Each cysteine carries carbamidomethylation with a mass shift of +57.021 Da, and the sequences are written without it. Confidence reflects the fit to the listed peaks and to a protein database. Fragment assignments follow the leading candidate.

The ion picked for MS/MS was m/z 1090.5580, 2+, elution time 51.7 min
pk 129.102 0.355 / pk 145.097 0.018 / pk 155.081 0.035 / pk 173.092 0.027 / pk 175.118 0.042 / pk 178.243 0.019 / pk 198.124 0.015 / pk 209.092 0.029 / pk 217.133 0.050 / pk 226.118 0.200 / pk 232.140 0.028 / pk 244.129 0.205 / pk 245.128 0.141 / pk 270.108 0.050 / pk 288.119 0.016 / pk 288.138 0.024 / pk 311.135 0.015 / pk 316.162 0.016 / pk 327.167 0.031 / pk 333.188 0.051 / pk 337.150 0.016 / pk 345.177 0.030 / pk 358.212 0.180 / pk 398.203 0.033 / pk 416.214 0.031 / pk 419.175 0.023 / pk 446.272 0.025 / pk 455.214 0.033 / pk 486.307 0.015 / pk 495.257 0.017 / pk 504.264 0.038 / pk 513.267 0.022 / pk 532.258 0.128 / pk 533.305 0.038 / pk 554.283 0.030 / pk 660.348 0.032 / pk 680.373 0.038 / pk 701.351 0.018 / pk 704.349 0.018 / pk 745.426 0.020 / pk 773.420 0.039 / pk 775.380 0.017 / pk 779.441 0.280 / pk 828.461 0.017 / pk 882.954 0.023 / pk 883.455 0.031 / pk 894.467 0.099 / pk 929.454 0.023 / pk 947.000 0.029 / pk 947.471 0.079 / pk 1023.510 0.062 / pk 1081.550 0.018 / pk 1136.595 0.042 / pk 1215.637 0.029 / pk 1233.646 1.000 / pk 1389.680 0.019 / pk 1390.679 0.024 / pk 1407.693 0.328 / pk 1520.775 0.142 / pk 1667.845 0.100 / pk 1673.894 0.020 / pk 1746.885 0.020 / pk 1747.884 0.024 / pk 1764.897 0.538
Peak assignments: none made
Interpretation: no reliable match
Measured neutral mass: 2179.101 Da

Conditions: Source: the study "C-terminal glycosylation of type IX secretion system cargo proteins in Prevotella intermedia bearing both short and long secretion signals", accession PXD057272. This sample is of Prevotella intermedia ATCC 25611 = DSM 20706 origin. Recorded for this sample: strain: ATCC 25611; medium: brain-heart infusion and tryptic soy broth with hemin, vitamin K and cysteine; time: 24 h growth. Digestion of the proteins employed trypsin. Instrument for these spectra: Orbitrap Fusion Lumos.